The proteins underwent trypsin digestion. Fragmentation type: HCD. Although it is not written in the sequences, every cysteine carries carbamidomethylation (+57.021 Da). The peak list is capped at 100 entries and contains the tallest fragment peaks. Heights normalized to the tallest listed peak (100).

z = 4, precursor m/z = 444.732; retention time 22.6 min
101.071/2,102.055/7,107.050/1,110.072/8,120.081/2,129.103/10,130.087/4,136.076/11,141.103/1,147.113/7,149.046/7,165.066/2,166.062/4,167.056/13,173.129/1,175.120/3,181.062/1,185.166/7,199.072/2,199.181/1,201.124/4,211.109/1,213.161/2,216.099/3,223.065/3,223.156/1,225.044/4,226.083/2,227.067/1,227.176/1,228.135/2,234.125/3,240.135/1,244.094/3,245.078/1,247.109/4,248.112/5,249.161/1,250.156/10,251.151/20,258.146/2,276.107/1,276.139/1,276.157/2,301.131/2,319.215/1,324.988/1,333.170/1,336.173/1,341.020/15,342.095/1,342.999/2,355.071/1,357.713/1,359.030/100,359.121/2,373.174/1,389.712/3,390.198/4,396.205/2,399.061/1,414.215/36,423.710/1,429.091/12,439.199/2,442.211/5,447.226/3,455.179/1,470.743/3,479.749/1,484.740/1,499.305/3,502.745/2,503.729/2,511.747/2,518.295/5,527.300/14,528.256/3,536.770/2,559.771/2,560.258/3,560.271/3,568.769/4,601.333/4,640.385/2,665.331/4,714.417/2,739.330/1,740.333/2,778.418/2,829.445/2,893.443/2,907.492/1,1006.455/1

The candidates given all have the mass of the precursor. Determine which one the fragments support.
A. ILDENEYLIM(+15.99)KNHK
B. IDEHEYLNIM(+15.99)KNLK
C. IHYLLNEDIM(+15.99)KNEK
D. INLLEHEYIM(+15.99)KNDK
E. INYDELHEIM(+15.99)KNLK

C, that is, IHYLLNEDIM(+15.99)KNEK.

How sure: 99%
Labelled peaks:
* 147.113 = y1
* 276.157 = y2
* 390.198 = y3
* 518.295 = y4
* 665.331 = y5
* 333.170 = y5^2
* 778.418 = y6
* 389.712 = y6^2
* 893.443 = y7
* 447.226 = y7^2
* 511.747 = y8^2
* 568.769 = y9^2
* 251.151 = b2
* 414.215 = b3
* 527.300 = b4
* 640.385 = b5
* 129.103 = y1-H2O
* 130.087 = y1-NH3
* 258.146 = y2-H2O
* 373.174 = y3-NH3
* 601.333 = y5-CH4SO
* 714.417 = y6-CH4SO
* 357.713 = y6-CH4SO^2
* 829.445 = y7-CH4SO
* 479.749 = y8-CH4SO^2
* 502.745 = y8-H2O^2
* 536.770 = y9-CH4SO^2
* 560.258 = y9-NH3^2
* 396.205 = b3-H2O
* 223.156 = a2
* 499.305 = a4
* 359.121 = NED internal
* 102.055 = immonium E
* 110.072 = immonium H
* 136.076 = immonium Y